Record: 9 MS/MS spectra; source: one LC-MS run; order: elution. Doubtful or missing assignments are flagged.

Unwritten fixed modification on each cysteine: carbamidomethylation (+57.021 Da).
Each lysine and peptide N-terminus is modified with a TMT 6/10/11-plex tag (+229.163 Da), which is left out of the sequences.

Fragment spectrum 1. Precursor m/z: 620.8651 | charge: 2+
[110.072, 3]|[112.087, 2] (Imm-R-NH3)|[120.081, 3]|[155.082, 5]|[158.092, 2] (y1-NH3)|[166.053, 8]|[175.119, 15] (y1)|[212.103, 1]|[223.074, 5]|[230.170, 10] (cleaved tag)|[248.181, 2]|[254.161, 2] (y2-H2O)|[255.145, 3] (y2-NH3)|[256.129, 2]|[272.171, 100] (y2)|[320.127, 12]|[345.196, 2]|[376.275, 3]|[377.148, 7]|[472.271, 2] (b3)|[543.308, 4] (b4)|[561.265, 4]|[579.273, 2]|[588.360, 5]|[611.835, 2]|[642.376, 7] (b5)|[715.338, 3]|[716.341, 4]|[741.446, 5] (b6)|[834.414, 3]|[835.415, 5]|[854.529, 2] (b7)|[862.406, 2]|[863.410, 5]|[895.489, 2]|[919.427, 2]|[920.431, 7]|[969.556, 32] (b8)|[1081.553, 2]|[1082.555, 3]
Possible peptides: {"GGQAVVIDPR": 0.99}

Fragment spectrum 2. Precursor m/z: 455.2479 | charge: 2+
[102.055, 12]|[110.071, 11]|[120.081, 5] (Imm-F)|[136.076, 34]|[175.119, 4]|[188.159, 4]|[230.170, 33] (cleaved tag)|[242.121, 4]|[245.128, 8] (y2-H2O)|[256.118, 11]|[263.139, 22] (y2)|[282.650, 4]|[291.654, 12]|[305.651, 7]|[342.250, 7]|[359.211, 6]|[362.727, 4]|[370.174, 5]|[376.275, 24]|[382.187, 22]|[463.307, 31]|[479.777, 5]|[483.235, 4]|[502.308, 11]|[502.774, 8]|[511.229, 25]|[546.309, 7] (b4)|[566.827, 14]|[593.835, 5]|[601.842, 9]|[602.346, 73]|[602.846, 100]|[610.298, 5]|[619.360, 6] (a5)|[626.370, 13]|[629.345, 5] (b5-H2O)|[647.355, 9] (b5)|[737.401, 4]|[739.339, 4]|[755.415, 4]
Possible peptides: {"AASSTPF": 0.35}

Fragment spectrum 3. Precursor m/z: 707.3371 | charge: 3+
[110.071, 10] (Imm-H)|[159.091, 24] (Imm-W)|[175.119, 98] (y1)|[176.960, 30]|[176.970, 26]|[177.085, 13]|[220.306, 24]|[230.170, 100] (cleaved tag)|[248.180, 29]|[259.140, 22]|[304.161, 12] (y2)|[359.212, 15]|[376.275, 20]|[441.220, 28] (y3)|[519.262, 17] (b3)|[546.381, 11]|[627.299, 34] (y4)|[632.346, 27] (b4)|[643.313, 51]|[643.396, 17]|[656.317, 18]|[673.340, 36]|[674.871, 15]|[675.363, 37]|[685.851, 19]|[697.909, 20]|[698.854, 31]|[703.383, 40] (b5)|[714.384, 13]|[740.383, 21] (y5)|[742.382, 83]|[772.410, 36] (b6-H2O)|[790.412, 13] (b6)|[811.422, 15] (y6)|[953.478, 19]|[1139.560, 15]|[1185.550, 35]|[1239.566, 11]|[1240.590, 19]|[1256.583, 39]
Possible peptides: {"SN[Deamidated]SLASM[Oxidation]EDQALWHER": 0.95}

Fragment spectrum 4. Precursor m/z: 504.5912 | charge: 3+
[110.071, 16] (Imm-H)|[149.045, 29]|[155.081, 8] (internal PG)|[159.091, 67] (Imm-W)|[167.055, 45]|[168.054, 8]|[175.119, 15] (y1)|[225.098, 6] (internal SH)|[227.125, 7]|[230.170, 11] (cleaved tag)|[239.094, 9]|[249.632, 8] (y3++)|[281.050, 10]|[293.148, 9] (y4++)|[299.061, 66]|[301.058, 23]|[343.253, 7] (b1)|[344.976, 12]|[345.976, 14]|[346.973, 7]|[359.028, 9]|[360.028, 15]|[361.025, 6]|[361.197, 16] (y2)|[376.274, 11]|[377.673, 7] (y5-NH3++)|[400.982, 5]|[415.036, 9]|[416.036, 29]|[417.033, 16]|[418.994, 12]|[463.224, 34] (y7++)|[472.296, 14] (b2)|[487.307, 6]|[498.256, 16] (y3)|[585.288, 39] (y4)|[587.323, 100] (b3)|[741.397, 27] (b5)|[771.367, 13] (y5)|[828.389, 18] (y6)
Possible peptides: {"LEDPGWSHWR": 0.99}

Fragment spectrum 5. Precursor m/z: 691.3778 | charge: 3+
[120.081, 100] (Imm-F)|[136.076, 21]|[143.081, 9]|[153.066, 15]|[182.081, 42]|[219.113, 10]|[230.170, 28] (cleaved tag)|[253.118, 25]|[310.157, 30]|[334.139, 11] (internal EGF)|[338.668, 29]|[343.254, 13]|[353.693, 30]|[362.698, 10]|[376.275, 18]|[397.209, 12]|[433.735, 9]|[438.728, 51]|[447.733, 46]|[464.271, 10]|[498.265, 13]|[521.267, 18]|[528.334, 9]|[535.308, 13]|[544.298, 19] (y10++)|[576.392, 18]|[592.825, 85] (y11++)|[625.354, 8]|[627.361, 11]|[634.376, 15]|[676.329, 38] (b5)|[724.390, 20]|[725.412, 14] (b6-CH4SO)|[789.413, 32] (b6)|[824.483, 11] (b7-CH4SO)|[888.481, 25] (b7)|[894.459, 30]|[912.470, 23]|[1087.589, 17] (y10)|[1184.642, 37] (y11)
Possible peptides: {"AGNM[Oxidation]GLVPPAEGFLQGLR": 0.60}

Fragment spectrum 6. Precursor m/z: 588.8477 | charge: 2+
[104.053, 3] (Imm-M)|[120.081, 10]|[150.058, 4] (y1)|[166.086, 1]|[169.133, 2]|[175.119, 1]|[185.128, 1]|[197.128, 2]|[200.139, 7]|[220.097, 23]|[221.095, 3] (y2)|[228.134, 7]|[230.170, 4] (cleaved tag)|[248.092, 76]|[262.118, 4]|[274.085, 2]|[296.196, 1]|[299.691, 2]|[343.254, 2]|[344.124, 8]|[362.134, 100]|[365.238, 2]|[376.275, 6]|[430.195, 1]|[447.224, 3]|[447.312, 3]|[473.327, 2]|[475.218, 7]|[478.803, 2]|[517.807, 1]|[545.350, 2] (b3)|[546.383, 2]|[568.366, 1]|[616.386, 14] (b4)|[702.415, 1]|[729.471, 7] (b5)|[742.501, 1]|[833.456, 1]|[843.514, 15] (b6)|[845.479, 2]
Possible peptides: {"TLTAINLAM": 0.90}

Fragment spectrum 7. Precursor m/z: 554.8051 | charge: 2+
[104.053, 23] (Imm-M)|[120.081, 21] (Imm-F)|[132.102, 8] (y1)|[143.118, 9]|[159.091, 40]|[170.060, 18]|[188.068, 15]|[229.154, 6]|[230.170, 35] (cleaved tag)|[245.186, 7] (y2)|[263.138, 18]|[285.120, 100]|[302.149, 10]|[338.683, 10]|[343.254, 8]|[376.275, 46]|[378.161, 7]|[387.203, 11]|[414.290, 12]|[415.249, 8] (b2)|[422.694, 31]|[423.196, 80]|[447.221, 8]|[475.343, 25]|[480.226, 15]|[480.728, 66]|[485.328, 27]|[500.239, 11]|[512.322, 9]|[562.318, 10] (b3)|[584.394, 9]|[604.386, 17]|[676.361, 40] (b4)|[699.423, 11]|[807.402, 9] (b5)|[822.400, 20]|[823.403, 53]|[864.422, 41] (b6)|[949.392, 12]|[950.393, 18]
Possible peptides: {"NAFNMGLL": 0.99}

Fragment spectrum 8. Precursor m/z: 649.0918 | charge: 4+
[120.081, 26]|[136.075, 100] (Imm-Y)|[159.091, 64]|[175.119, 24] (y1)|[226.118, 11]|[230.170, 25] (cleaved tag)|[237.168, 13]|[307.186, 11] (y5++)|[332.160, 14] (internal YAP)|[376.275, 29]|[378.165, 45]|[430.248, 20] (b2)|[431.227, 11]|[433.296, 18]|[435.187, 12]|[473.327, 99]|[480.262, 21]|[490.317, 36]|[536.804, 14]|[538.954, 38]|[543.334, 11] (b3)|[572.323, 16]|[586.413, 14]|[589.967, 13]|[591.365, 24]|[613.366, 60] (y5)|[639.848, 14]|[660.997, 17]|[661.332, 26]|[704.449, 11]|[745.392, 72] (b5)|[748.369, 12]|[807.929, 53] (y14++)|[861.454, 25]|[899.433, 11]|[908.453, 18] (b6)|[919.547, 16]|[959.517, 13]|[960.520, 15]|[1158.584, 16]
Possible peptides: {"AELSDYAPQLAIVQVDPEVIR with a calcium ion in place of two protons (+37.947 Da); the site is not settled": 0.40}

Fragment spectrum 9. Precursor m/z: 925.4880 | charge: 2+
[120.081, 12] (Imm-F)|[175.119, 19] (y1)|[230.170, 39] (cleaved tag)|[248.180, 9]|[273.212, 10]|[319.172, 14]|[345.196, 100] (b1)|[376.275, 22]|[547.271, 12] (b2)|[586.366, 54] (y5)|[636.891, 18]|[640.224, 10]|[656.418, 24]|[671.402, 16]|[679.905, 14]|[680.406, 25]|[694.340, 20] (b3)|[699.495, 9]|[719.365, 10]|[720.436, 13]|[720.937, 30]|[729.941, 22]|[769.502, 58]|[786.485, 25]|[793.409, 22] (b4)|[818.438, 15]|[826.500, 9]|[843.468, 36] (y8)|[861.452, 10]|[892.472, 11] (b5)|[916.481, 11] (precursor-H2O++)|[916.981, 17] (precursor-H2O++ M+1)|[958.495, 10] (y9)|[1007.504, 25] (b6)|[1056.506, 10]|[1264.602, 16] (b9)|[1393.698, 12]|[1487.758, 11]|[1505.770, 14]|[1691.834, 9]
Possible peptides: {"DW[Oxidation]FVVDAADQILGR": 0.90}

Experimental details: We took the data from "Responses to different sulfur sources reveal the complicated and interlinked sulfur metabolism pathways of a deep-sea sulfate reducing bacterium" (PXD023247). This one is from Oceanidesulfovibrio marinus. A sulfate-reducing bacterium isolated from deep-sea cold seep sediment was grown in sulfate-reducing medium with different added sulfur sources (sulfate, thiosulfate, sulfite, sulfide) or incubated in situ at a cold seep versus the laboratory, and its proteome was compared by TMT-labelled quantitative proteomics. The runs are high-pH reverse-phase fractions of a pooled TMT-labelled peptide mixture. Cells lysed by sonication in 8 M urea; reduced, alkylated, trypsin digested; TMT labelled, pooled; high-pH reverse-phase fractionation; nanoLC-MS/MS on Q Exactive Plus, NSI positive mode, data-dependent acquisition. Conditions of this sample: run type: fraction series; strain: CS1; material: cells. The proteins were cleaved with trypsin. The fragmentation method was HCD, and the measurements were made on Q Exactive Plus.